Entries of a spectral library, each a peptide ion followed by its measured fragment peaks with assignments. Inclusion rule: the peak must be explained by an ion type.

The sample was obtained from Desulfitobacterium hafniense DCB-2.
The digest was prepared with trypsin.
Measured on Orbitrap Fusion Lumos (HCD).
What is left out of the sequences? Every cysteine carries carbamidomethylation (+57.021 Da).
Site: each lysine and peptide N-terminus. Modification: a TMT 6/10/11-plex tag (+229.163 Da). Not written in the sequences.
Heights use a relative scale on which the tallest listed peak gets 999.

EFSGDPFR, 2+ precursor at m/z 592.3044
112.087	15	immonium R-NH3
120.081	51	immonium F
158.093	60	y1-NH3
175.120	364	y1
217.134	124	int. PF-CO
230.171	80	cleaved tag
245.129	66	int. PF
260.089	10	int. SGD
305.162	112	y2-NH3
322.189	30	y2
331.223	48	a1
359.217	108	b1
401.231	48	y3-H2O
402.215	164	y3-NH3
407.158	17	int. FSGD
419.242	999	y3
478.291	29	a2
506.286	73	b2
517.242	12	y4-NH3
565.323	21	a3
622.345	11	a4
650.340	79	b4
678.323	12	y6
747.357	20	b5-H2O
765.367	739	b5
825.391	48	y7
862.421	12	b6
Confidence in the match: 0.99